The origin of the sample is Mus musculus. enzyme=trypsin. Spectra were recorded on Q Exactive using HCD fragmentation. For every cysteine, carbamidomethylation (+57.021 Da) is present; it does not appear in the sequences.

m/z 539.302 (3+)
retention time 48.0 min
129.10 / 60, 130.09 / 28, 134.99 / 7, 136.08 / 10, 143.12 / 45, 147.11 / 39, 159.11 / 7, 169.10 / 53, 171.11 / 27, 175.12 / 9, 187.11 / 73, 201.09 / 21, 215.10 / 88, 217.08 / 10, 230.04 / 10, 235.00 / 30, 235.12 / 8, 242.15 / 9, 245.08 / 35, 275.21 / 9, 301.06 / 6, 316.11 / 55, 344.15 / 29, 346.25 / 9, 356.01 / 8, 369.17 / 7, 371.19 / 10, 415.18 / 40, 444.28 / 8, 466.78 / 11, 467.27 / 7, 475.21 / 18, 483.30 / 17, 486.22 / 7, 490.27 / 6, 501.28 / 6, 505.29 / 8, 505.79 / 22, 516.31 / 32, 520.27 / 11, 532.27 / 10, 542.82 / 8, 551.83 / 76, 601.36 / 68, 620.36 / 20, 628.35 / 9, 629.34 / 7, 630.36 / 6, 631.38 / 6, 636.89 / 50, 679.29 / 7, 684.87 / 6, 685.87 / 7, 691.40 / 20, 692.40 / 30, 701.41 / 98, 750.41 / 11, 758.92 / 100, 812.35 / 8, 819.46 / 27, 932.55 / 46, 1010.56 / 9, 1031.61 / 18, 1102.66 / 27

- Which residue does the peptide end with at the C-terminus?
  Lysine, K.

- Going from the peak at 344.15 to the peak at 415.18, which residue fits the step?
  The spacing comes out at 71.03. That corresponds to alanine (A), residue mass 71.04.

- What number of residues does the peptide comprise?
  Number of residues: 15.

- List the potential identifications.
  - VDEAVAVLQAHHAKK (confident)

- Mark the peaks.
  129.10: y1-H2O
130.09: y1-NH3
143.12: internal-AV-CO
147.11: y1
171.11: internal-AV
187.11: a2
201.09: internal-EA
215.10: b2
217.08: internal-DE-CO
242.15: internal-LQ
245.08: internal-DE
275.21: y2
316.11: internal-DEA
344.15: b3
346.25: y3
371.19: internal-EAVA
415.18: b4
466.78: y8++
483.30: y4
516.31: y9++
551.83: y10++
601.36: y11++
620.36: y5
636.89: y12++
691.40: y6
692.40: y13-H2O++
701.41: y13++
750.41: y14-NH3++
758.92: y14++
819.46: y7
932.55: y8
1031.61: y9
1102.66: y10

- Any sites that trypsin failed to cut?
  1 altogether: after K14.

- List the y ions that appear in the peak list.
  y1, y2, y3, y4, y5, y6, y7, y8, y9, y10, y11, y12, y13 and y14.

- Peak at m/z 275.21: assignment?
  The peak at m/z 275.21 is the ion y2, which here means the last 2 residues (KK), charge 1+.

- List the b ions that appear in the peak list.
  b2, b3 and b4.